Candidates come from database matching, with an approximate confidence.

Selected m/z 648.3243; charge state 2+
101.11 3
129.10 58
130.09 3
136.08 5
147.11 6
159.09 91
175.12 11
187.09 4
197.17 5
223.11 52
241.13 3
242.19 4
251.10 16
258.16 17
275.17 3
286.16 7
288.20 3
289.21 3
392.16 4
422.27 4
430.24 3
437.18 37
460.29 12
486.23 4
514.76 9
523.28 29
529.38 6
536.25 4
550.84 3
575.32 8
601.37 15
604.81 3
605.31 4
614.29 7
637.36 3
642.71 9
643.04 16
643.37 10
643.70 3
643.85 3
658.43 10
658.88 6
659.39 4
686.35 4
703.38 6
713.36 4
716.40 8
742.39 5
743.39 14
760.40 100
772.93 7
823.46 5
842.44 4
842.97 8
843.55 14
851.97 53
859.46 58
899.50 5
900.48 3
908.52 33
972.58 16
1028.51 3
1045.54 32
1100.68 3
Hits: {"SYWVGQDGKQK": "very high"}
Molecular formula: C58H86N16O18; Theoretical neutral mass: 1294.6306 Da; Precursor mass error: +2.7 ppm; Explained intensity: 65%; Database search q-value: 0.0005; Source protein: Large ribosomal subunit protein eL15 (rpl15e, P61370); Location: 116-126; Taxon: Methanococcus maripaludis; Observed mass: 1294.634 Da; Order not shown by the fragments: G8-K9
Peak identities:
  147.11 y1
  275.17 y2
  460.29 y4
  575.32 y5
  703.38 y6
  760.40 y7
  859.46 y8
  430.24 y8 2+
  1045.54 y9
  523.28 y9 2+
  604.81 y10 2+
  251.10 b2
  437.18 b3
  536.25 b4
  129.10 y1-H2O
  130.09 y1-NH3
  686.35 y6-NH3
  742.39 y7-H2O
  842.44 y8-NH3
  514.76 y9-NH3 2+
  223.11 a2
  258.16 internal WV-CO
  286.16 internal WV
  101.11 imm. K
  136.08 imm. Y
  159.09 imm. W
  605.31 y10 2+ M+1

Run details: The study covers Nitratidesulfovibrio vulgaris str. Hildenborough and Methanococcus maripaludis S2. Experimental condition: treatment: monoculture; material: whole cells; medium: CCMA medium, anaerobic, 37 °C; time: stationary phase. Proteolysis: trypsin. Instrument = Orbitrap Exploris 480; fragmentation = HCD.